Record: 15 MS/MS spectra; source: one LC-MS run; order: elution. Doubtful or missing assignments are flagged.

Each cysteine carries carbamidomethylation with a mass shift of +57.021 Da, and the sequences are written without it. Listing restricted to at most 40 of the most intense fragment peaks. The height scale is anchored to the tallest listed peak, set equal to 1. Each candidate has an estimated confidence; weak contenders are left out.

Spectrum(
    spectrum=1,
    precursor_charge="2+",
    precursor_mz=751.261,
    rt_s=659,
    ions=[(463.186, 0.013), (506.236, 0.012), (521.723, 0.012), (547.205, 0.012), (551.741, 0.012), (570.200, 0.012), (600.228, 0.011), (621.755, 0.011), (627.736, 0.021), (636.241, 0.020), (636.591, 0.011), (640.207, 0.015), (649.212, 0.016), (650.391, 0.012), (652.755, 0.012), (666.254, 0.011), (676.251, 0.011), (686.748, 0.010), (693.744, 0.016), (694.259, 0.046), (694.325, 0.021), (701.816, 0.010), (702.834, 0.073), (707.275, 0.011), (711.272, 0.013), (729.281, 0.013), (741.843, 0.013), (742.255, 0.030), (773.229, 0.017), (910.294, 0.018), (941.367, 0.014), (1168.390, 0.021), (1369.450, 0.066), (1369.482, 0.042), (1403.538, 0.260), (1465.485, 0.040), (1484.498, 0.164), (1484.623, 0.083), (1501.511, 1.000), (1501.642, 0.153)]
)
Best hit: STYFS[Phospho]DEEELSD
Probability correct: 0.50
Other possibilities: STY[Phospho]FSDEEELSD, 0.15; S[Phospho]TYFSDEEELSD, 0.10; ST[Phospho]YFSDEEELSD, 0.10
Assignments (best match): 742.255 = p-H2O 2+, 910.294 = b7, 941.367 = b8-H3PO4, 1168.390 = b9

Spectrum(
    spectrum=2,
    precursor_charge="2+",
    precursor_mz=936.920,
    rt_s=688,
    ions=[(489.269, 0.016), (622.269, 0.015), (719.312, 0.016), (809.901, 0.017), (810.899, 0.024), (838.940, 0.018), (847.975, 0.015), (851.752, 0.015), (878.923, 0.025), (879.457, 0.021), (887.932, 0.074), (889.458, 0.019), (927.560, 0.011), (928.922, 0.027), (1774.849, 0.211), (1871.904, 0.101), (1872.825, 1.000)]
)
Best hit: SS[Phospho]PAAKPGST[Phospho]PSRPSSAK
Probability correct: 0.20
Other possibilities: SS[Phospho]PAAKPGSTPS[Phospho]RPSSAK, 0.10; SS[Phospho]PAAKPGS[Phospho]TPSRPSSAK, 0.10; S[Phospho]SPAAKPGST[Phospho]PSRPSSAK, 0.05
Assignments (best match): 489.269 = y5, 622.269 = b6, 719.312 = b7, 809.901 = y16 2+, 887.932 = p-H3PO4 2+, 1872.825 = p

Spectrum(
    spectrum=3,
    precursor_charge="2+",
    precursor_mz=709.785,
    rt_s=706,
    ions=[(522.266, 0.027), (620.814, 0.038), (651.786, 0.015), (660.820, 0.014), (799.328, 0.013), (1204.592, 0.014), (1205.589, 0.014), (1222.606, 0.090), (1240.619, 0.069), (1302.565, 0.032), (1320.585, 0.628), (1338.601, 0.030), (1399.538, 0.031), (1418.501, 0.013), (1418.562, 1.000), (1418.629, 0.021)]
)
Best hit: S[Phospho]RYSRS[Phospho]PYSR
Probability correct: 0.20
Other possibilities: SRY[Phospho]SRS[Phospho]PYSR, 0.20; SRYS[Phospho]RS[Phospho]PYSR, 0.10; S[Phospho]RY[Phospho]SRSPYSR, 0.05
Assignments (best match): 522.266 = y4, 799.328 = b6-H3PO4, 1418.562 = p

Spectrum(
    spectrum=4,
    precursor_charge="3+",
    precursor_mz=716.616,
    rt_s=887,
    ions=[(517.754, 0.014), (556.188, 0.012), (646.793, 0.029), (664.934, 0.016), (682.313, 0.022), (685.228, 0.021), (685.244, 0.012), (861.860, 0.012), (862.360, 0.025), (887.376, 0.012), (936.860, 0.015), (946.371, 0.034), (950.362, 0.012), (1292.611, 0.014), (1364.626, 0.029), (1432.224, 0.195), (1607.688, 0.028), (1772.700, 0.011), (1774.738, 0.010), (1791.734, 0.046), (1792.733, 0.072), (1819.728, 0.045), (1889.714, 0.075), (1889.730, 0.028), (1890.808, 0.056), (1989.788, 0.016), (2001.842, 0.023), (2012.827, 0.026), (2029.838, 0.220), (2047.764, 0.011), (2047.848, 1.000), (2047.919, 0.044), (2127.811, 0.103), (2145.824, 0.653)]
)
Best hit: EVS[Phospho]DDETEEKEDKEEEK
Probability correct: 0.45
Other possibilities: EVSDDET[Phospho]EEKEDKEEEK, 0.15
Assignments (best match): 517.754 = y8 2+, 646.793 = y10 2+, 936.860 = b15 2+, 1292.611 = y10, 1774.738 = b15-H3PO4

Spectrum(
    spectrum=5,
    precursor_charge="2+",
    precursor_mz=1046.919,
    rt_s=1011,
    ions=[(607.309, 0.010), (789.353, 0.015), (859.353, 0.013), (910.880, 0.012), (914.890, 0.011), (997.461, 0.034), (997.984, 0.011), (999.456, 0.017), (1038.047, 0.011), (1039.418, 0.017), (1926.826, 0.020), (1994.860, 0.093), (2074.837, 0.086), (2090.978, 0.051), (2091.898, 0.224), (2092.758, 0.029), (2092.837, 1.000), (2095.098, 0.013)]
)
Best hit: S[Phospho]PISSGSGGSHMSGTSSSSGMK
Probability correct: 0.40
Other possibilities: -
Assignments: 859.353 = b20-H3PO4 2+, 914.890 = y20 2+, 2092.837 = p

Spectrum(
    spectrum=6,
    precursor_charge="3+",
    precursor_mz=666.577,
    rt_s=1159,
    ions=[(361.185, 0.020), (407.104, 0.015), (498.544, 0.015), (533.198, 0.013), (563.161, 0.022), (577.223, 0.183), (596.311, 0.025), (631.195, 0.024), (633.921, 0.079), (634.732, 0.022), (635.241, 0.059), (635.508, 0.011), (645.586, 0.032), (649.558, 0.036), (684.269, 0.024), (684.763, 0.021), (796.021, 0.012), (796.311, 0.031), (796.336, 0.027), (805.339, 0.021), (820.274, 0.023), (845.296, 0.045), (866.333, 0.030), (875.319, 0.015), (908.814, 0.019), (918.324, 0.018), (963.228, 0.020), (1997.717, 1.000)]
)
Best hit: YY[Phospho]SHVDYRDY[Phospho]DEGR
Probability correct: 0.30
Other possibilities: Y[Phospho]YSHVDYRDY[Phospho]DEGR, 0.25; YY[Phospho]SHVDY[Phospho]RDYDEGR, 0.15; Y[Phospho]YSHVDY[Phospho]RDYDEGR, 0.10
Assignments (best match): 361.185 = y3, 407.104 = b2, 577.223 = y8 2+, 631.195 = b4, 633.921 = p-H3PO4 3+, 634.732 = y9 2+, 684.269 = y10 2+, 796.311 = y12 2+, 845.296 = b6, 908.814 = y13-H2O 2+, 1997.717 = p

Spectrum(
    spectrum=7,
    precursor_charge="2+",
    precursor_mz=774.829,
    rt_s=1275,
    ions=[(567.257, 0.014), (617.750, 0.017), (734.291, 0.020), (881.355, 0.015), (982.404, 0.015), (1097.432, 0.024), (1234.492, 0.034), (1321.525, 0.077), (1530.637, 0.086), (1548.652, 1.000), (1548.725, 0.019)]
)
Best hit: NISHDTFGTTY[Phospho]GR
Probability correct: 0.95
Other possibilities: -
Bond coverage: 6 of 12
Assignments: 567.257 = b5, 617.750 = y10 2+, 734.291 = y6, 881.355 = y7, 982.404 = y8, 1097.432 = y9, 1234.492 = y10, 1321.525 = y11, 1548.652 = p

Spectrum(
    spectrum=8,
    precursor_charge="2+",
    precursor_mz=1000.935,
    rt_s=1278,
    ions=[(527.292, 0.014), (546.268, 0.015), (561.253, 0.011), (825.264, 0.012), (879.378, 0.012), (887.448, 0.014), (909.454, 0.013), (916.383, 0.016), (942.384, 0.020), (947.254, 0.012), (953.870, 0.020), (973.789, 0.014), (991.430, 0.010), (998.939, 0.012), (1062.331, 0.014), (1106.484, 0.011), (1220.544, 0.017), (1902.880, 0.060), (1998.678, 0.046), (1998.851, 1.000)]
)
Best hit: DKTESVTSGPMSPEGS[Phospho]PSK
Probability correct: 0.45
Other possibilities: DKTESVTSGPMSPEGSPS[Phospho]K, 0.10
Assignments (best match): 561.253 = b5, 879.378 = y17 2+, 1220.544 = b12

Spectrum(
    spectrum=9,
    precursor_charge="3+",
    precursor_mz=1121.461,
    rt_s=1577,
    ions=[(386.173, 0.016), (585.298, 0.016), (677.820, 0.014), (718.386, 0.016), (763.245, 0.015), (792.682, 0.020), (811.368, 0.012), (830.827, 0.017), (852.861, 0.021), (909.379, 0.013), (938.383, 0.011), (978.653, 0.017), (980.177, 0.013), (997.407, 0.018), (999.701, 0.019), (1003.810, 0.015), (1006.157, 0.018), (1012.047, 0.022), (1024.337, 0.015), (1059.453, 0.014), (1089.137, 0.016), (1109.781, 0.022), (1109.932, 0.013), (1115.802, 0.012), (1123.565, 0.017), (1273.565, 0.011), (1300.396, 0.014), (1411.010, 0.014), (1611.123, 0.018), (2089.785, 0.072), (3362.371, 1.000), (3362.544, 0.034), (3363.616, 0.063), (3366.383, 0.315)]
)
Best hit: KQEAQNEQTSEPSNMDGNS[Phospho]GDADCFQPAVK
Probability correct: 0.55
Other possibilities: -
Assignments: 585.298 = b5, 811.368 = b7-NH3, 830.827 = y15 2+, 909.379 = b16 2+, 1109.932 = y20 2+, 1115.802 = p-NH3 3+, 1273.565 = b11, 1411.010 = b25 2+, 2089.785 = y19, 3362.371 = p

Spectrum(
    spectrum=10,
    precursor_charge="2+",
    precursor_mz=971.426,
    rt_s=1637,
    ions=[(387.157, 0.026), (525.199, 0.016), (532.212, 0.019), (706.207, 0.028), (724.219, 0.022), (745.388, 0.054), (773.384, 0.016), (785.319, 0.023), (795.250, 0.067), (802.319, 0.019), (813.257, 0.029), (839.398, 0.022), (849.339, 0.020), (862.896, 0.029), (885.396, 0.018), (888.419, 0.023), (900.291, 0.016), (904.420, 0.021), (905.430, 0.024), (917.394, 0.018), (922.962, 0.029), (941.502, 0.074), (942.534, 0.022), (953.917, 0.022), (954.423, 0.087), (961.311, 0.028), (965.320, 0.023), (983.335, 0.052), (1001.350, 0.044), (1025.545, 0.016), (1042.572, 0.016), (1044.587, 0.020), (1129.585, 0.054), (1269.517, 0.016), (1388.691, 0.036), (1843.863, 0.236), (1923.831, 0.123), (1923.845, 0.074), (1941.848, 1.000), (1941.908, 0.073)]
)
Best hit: S[Phospho]PSDSSTASTPVAEQIER
Probability correct: 0.60
Other possibilities: SPSDS[Phospho]STASTPVAEQIER, 0.20
Assignments (best match): 724.219 = b7-H2O, 745.388 = y6, 795.250 = b8-H2O, 802.319 = b9-H3PO4, 813.257 = b8, 839.398 = y16 2+, 900.291 = b9, 941.502 = y8, 983.335 = b10-H2O, 1001.350 = b10, 1025.545 = y9-NH3, 1042.572 = y9, 1129.585 = y10, 1388.691 = y13, 1941.848 = p

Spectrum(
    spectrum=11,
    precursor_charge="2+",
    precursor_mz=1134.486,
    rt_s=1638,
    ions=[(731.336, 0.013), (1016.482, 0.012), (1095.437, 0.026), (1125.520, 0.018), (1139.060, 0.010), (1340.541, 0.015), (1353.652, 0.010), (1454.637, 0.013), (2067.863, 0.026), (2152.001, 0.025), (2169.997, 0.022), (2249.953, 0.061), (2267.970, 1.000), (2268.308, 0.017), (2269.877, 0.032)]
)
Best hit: SLSNSNPDISGTPTS[Phospho]PDDEVR
Probability correct: 0.50
Other possibilities: SLSNSNPDISGTPT[Phospho]SPDDEVR, 0.05
Assignments (best match): 1095.437 = y9, 1340.541 = y12, 1353.652 = b14-H2O, 2067.863 = y19, 2267.970 = p

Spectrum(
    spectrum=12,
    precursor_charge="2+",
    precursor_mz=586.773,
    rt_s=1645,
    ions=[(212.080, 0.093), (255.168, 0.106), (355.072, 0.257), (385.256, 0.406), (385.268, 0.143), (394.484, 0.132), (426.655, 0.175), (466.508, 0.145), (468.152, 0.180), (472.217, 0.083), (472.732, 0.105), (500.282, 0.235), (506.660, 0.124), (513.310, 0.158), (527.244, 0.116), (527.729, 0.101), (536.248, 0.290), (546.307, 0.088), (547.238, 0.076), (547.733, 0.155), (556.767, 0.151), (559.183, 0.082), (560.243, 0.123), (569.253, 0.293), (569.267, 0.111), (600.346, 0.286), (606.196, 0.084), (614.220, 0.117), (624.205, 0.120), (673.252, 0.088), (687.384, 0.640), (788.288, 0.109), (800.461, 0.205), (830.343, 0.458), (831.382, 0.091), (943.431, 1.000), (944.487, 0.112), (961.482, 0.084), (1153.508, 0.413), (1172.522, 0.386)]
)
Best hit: TQIY[Phospho]SDPLR
Probability correct: 0.98
Other possibilities: -
Bond coverage: 5 of 8
Assignments: 385.256 = y3, 472.217 = y7 2+, 500.282 = y4, 527.244 = y8-H2O 2+, 527.729 = y8-NH3 2+, 536.248 = y8 2+, 559.183 = internal IY[Phospho]SD, 673.252 = b5, 788.288 = b6, 830.343 = y6, 943.431 = y7

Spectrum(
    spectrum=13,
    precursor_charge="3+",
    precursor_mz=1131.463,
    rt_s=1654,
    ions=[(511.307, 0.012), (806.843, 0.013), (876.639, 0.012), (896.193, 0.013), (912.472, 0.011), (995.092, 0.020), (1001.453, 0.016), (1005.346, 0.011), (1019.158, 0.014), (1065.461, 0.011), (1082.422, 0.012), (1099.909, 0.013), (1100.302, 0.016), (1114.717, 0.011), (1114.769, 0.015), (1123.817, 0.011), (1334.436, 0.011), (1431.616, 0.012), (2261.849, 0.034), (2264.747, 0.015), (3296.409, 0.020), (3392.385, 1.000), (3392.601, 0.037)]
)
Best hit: no peptide assigned

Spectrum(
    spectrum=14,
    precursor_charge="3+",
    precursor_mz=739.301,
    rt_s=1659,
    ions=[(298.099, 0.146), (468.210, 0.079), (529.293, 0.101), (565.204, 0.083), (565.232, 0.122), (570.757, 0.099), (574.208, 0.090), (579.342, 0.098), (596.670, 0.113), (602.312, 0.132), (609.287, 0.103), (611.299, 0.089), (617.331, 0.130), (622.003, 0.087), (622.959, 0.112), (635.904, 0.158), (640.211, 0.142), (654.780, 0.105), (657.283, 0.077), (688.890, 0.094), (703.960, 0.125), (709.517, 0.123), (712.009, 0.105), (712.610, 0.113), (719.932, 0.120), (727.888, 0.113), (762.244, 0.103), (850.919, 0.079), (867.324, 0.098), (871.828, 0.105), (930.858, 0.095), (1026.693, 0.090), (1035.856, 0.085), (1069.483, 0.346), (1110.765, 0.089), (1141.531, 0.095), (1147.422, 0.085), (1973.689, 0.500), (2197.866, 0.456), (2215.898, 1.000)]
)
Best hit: QNLEGDHS[Phospho]DAPMETETSFK
Probability correct: 0.90
Other possibilities: -
Bond coverage: 5 of 18
Assignments: 468.210 = b4-NH3, 565.204 = b10-H2O 2+, 570.757 = y10 2+, 574.208 = b10 2+, 611.299 = y5, 657.283 = b6, 930.858 = y16 2+, 1069.483 = y9, 1147.422 = b10

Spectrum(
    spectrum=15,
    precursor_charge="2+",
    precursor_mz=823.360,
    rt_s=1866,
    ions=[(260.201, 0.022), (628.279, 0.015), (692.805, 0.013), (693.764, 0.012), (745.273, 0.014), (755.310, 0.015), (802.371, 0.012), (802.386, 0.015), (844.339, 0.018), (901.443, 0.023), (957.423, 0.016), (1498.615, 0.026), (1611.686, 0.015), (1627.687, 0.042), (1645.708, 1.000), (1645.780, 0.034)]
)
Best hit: FNECGHVLY[Phospho]ADIK
Probability correct: 0.90
Other possibilities: -
Bond coverage: 6 of 12
Assignments: 260.201 = y2, 628.279 = y10 2+, 692.805 = y11 2+, 693.764 = b11 2+, 745.273 = b6, 802.371 = y6, 844.339 = b7, 901.443 = y7, 957.423 = b8, 1645.708 = p

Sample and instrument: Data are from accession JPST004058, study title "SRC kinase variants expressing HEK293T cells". The origin of the sample is Homo sapiens. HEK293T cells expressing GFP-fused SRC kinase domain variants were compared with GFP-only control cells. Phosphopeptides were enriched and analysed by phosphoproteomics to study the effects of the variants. Digestion: trypsin.